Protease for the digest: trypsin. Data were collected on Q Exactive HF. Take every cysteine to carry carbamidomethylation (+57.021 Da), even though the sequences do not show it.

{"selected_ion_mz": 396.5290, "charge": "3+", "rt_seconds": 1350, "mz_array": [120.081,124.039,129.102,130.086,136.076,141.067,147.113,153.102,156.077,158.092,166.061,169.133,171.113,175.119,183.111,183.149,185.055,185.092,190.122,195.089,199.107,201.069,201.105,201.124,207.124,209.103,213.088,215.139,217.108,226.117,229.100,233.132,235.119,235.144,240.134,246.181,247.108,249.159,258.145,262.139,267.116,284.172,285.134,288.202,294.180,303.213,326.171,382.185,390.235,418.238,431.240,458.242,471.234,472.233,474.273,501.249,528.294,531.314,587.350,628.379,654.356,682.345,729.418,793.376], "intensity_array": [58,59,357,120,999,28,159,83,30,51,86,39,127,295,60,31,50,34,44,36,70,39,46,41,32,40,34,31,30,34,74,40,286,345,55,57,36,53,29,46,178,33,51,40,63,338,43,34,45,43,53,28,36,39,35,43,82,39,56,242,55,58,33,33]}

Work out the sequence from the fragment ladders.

The precursor, m/z 396.5290 with charge state 3+, has neutral mass 1186.565 Da.

In the y series, reading runs from the C-terminus and begins at water plus a proton (19.018):
y1 175.119: +156.101 = R
y2 303.213: +128.094 = K
y3 418.238: +115.025 = D
y4 531.314: +113.076 = L/I
y5 628.379: +97.065 = P
y6 729.418: +101.039 = T
From the final y ion to the whole peptide (MH+): 458.15 = a gap that this step does not resolve

What the steps support is (458.15 Da)TPLDKR; they leave the rest open. Mass does not tell L from I, so L stands for either.

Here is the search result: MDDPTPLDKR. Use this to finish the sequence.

458.15 = MDDP (calculated 458.147)
Whole peptide: calculated 1186.565 Da, measured 1186.565.

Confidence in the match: 99%
Fragment ions: y1-NH3 158.092, y1 175.119, y2 303.213, y3 418.238, y4 531.314, y5 628.379, y6 729.418